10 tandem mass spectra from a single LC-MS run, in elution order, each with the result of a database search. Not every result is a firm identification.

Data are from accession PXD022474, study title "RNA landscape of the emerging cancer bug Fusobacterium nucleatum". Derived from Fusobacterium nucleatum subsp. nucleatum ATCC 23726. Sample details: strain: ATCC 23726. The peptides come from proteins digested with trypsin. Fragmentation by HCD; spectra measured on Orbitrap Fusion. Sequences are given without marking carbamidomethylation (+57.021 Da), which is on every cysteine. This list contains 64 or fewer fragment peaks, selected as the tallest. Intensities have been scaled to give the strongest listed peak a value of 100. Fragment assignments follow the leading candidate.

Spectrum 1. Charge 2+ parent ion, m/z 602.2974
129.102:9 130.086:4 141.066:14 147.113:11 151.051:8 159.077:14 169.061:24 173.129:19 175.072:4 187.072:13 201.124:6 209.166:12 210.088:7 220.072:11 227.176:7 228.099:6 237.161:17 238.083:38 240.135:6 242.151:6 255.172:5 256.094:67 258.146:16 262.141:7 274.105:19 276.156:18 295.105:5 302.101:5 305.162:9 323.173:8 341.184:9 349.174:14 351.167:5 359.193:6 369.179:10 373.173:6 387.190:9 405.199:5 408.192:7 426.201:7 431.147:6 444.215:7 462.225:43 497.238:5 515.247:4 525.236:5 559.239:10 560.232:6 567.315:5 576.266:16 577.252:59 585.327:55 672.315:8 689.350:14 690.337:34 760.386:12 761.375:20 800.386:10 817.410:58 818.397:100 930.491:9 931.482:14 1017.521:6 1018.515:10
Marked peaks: 256.094 [b3-H2O] | 817.410 [y8] | 462.225 [y4] | 169.061 [b2-H2O] | 173.129 [int SL-CO] | 274.105 [b3] | 276.156 [y2] | 576.266 [y5] | 258.146 [y2-H2O] | 159.077 [a2] | 689.350 [y6] | 187.072 [b2] | 760.386 [y7] | 147.113 [y1] | 800.386 [y8-NH3] | 559.239 [y5-NH3] | 369.179 [b4-H2O] | 129.102 [y1-H2O] | 930.491 [y9] | 387.190 [b4] | 672.315 [y6-NH3] | 444.215 [b5] | 426.201 [b5-H2O] | 359.193 [a4] | 242.151 [int LGA] | 201.124 [int SL] | 1017.521 [y10] | 497.238 [b6-H2O] | 405.199 [y3] | 515.247 [b6] | 130.086 [y1-NH3] | 175.072 [int SS]
Candidate sequences: {"[Acetyl]-GSSLGALNGEEK": 0.80}

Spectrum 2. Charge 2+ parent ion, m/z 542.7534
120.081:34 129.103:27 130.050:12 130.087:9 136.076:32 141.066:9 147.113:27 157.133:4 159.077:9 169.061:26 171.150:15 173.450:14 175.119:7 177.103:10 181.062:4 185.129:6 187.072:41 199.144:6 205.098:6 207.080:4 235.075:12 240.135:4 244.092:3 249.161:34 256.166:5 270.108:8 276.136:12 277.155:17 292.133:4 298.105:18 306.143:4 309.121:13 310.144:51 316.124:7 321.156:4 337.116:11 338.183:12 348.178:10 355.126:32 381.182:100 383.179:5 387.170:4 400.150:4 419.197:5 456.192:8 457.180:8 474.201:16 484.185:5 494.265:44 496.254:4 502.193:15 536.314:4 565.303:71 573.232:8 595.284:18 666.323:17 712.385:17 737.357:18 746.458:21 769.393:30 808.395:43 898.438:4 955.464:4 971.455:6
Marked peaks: 381.182 [y3] | 565.303 [y5] | 310.144 [y2] | 494.265 [y4] | 187.072 [b2] | 120.081 [immonium F] | 355.126 [b4-H2O] | 769.393 [y7] | 129.103 [y1-H2O] | 147.113 [y1] | 169.061 [b2-H2O] | 298.105 [b3-H2O] | 502.193 [b5-H2O] | 235.075 [int AM[Dioxidation]] | 276.136 [int GFA] | 177.103 [int GF-CO] | 348.178 [y6-NH3^2] | 130.087 [y1-NH3] | 159.077 [a2] | 573.232 [b6-H2O] | 185.129 [int AI] | 205.098 [int GF] | 419.197 [int AIAM[Dioxidation]] | 256.166 [int AIA] | 292.133 [y2-H2O] | 955.464 [y9] | 157.133 [int AI-CO] | 898.438 [y8] | 207.080 [int AM[Dioxidation]-CO] | 244.092 [int GEG]
Candidate sequences: {"EGEGFAIAM[Dioxidation]K": 0.90}
Precursor mass error: +1.5 ppm
Matched intensity: 61%

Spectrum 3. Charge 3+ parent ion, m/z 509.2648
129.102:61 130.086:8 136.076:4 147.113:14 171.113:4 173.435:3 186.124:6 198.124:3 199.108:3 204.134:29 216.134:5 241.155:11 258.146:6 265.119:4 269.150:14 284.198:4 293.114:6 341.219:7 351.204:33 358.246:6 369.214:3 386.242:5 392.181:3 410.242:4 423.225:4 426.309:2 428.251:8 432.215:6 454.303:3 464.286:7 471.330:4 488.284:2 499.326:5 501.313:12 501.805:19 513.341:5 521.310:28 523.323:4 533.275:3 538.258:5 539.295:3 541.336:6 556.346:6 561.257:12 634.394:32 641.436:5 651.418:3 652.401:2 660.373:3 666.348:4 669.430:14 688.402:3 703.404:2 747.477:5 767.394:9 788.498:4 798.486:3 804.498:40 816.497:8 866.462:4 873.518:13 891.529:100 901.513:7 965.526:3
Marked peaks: 129.102 [y1-H2O] | 147.113 [y1] | 269.150 [b2] | 561.257 [b4] | 241.155 [a2] | 767.394 [y6] | 130.086 [y1-NH3] | 432.215 [b3] | 258.146 [y2-H2O] | 538.258 [y4] | 136.076 [immonium Y] | 666.348 [y5] | 866.462 [y7] | 423.225 [y3] | 965.526 [y8]
Candidate sequences: {"[Delta:H(2)C(2)]-LEYEVVTKDFEK": 0.90}
Precursor mass error: +0.9 ppm
Matched intensity: 25%

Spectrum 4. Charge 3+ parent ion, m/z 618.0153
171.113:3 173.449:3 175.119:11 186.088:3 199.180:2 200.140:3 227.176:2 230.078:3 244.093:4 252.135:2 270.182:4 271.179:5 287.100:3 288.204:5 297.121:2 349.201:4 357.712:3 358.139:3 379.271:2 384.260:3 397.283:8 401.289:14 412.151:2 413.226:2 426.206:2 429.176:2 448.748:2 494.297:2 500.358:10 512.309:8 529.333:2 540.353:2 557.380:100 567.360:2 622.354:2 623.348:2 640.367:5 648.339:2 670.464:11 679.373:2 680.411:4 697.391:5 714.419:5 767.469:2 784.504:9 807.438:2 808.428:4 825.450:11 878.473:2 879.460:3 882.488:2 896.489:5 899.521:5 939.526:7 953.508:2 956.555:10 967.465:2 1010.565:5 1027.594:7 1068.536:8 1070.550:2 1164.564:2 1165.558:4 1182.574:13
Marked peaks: 557.380 [y5] | 401.289 [y3] | 1182.574 [b11] | 825.450 [b7] | 670.464 [y6] | 175.119 [y1] | 956.555 [y9] | 500.358 [y4] | 784.504 [y7] | 1068.536 [b10] | 397.283 [b3] | 512.309 [b4] | 1027.594 [y10] | 939.526 [y9-NH3] | 1010.565 [y10-NH3] | 271.179 [y2-NH3] | 640.367 [b5] | 288.204 [y2] | 697.391 [b6] | 896.489 [b8] | 270.182 [int IGV] | 244.093 [int DQ] | 1165.558 [b11-NH3] | 808.428 [b7-NH3] | 349.201 [b6^2] | 186.088 [int QG] | 287.100 [int GDN] | 384.260 [y3-NH3] | 171.113 [b1] | 230.078 [int DN] | 358.139 [int AGDN] | 879.460 [b8-NH3] | 623.348 [b5-NH3] | 540.353 [y5-NH3] | 429.176 [int DQGQ] | 807.438 [b7-H2O] | 622.354 [b5-H2O] | 379.271 [b3-H2O] | 448.748 [b8^2] | 679.373 [b6-H2O] | 648.339 [b12^2] | 878.473 [b8-H2O] | 494.297 [b4-H2O] | 953.508 [b9] | 1164.564 [b11-H2O] | 413.226 [b7^2] | 199.180 [int LL-CO] | 227.176 [int LL]
Candidate sequences: {"[Acetyl]-KLLDQGQAGDNIGVLLR": 0.90}
Precursor mass error: +1.4 ppm
Matched intensity: 89%

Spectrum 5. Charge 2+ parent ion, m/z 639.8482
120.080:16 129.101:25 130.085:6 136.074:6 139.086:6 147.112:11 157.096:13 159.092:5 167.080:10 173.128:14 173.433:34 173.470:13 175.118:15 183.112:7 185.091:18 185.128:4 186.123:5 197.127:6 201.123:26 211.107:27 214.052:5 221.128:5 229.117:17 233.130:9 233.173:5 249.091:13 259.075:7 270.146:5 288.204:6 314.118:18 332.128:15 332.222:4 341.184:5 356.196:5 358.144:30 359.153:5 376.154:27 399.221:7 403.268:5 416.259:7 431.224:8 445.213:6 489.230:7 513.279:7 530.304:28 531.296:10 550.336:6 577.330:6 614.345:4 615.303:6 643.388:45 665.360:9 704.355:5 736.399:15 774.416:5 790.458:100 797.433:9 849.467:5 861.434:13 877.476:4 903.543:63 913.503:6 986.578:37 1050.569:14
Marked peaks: 790.458 [y6] | 903.543 [y7] | 643.388 [y5] | 986.578 [y8-CH4SO] | 358.144 [b3-H2O] | 530.304 [y4] | 211.107 [b2-H2O] | 376.154 [b3] | 201.123 [a2] | 229.117 [b2] | 120.080 [immonium F] | 175.118 [y1] | 1050.569 [y8] | 249.091 [int TM[Oxidation]] | 416.259 [y3] | 513.279 [y4-NH3] | 489.230 [b4] | 288.204 [y2]
Candidate sequences: {"[Delta:H(2)C(2)]-TTM[Oxidation]IFINQIR": 0.85}
Precursor mass error: +1.3 ppm
Matched intensity: 55%

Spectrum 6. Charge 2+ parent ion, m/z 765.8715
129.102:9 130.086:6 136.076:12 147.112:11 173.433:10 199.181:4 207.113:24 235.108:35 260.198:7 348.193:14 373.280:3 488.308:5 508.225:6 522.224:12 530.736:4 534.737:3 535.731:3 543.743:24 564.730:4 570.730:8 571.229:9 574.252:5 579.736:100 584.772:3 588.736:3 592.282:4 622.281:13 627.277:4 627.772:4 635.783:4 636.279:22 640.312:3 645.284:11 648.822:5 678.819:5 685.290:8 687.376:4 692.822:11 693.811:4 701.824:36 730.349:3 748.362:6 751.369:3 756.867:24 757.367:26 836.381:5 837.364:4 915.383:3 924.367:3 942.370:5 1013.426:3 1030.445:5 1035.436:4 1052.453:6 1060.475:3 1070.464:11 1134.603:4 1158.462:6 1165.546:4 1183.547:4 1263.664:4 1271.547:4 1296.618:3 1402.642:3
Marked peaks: 235.108 [b2] | 757.367 [parent-NH3^2] | 756.867 [parent-H2O^2] | 207.113 [a2] | 348.193 [b3] | 136.076 [immonium Y] | 1070.464 [y9] | 147.112 [y1] | 129.102 [y1-H2O] | 260.198 [y2] | 1158.462 [b10] | 130.086 [y1-NH3] | 1052.453 [y9-H2O] | 648.822 [y11^2] | 488.308 [y4] | 1183.547 [y10] | 1271.547 [b11] | 592.282 [y10^2] | 1165.546 [y10-H2O] | 535.731 [y9^2] | 373.280 [y3] | 1296.618 [y11] | 730.349 [y12^2] | 640.312 [y11-NH3^2] | 915.383 [b8]
Candidate sequences: {"AYLISEEAQDLLK + a calcium ion in place of two protons (+37.947 Da) (site open)": 0.90}

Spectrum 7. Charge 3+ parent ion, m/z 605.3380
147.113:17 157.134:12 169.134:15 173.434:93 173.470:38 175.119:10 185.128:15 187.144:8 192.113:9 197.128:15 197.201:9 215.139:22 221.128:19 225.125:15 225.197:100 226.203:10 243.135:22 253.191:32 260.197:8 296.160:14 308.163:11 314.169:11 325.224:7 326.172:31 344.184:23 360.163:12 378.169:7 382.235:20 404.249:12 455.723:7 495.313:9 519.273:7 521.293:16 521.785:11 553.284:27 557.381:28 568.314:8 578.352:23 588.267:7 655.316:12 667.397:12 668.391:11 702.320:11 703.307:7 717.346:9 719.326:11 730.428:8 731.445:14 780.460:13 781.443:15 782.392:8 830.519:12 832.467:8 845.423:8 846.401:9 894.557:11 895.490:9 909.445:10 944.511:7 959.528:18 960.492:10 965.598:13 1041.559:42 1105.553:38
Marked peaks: 225.197 [a2] | 1041.559 [y10-CH4SO] | 1105.553 [y10] | 253.191 [b2] | 326.172 [int EIT-H2O] | 553.284 [y10^2] | 578.352 [b5-H2O] | 344.184 [int EIT] | 382.235 [b3] | 147.113 [y1] | 404.249 [y4] | 909.445 [y8] | 717.346 [y7-CH4SO] | 495.313 [b4] | 260.197 [y2] | 325.224 [int PVK] | 519.273 [y5]
Candidate sequences: {"[Delta:H(2)C(2)]-IIEITIPVKM[Oxidation]DDGSIK": 0.45, "[Delta:H(2)C(2)]-IIEITIPVKM[Oxidation]DDGSLK": 0.45}
I/L variants: identical fragment masses.

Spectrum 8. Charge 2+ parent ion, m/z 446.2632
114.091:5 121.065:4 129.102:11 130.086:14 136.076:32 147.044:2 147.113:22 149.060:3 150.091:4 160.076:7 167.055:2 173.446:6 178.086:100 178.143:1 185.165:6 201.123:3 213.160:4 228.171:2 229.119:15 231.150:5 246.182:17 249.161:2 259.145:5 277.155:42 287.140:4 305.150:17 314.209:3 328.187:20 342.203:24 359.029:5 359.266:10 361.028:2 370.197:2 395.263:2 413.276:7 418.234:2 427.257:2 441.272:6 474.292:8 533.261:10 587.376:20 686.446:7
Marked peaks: 178.086 [a1] | 277.155 [a2] | 136.076 [immonium Y] | 342.203 [int LDL] | 147.113 [y1] | 587.376 [y5] | 328.187 [int VLD] | 305.150 [b2] | 246.182 [y2] | 229.119 [int LD] | 130.086 [y1-NH3] | 129.102 [y1-H2O] | 533.261 [b4] | 359.266 [y3] | 474.292 [y4] | 686.446 [y6] | 441.272 [int VLDL] | 185.165 [int VL-CO] | 213.160 [int VL] | 287.140 [b2-H2O] | 201.123 [int LD-CO] | 228.171 [y2-H2O] | 418.234 [b3]
Candidate sequences: {"[Acetyl]-YVLDLVK": 0.85}
Precursor mass error: +0.6 ppm
Matched intensity: 85%

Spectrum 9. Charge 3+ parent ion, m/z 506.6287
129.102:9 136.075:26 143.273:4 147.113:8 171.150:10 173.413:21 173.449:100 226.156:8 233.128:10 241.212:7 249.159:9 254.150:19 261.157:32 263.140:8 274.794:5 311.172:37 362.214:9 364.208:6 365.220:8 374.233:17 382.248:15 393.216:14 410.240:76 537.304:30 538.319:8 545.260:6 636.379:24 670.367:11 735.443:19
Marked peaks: 410.240 [b4] | 311.172 [b3] | 261.157 [y2] | 537.304 [y4] | 136.075 [immonium Y] | 636.379 [y5] | 735.443 [y6] | 254.150 [b2] | 382.248 [a4] | 393.216 [b4-NH3] | 129.102 [y1-H2O] | 263.140 [int VY] | 226.156 [a2] | 147.113 [y1]
Candidate sequences: {"[Delta:H(2)C(2)]-QVGVPYIVVYLNK": 0.90}
Precursor mass error: -0.7 ppm
Matched intensity: 58%

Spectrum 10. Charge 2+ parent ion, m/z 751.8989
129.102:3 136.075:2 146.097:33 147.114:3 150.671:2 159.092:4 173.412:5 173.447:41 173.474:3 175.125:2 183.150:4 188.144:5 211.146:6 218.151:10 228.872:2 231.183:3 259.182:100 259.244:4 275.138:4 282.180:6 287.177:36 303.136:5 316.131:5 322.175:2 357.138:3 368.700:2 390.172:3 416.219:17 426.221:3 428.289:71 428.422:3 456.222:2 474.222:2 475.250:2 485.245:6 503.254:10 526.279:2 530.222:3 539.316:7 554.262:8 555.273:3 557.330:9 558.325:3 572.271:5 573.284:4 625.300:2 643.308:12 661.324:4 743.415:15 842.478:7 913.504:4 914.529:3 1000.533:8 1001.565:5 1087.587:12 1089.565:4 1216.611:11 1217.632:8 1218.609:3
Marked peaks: 259.182 [a2] | 428.289 [y4] | 287.177 [b2] | 416.219 [b3] | 743.415 [y6] | 1087.587 [y10] | 643.308 [b6-H2O] | 1216.611 [y11] | 218.151 [y2] | 503.254 [b4] | 557.330 [y5] | 1000.533 [y9] | 842.478 [y7] | 539.316 [y5-H2O] | 211.146 [int PL] | 282.180 [int PLA] | 485.245 [b4-H2O] | 572.271 [b5-H2O] | 316.131 [int WE] | 913.504 [y8] | 661.324 [b6] | 159.092 [immonium W] | 183.150 [int PL-CO] | 129.102 [y1-H2O] | 147.114 [y1]
Candidate sequences: {"[Delta:H(2)C(2)]-LFESSAVWEPLAK": 0.90}
Precursor mass error: +1.0 ppm
Matched intensity: 68%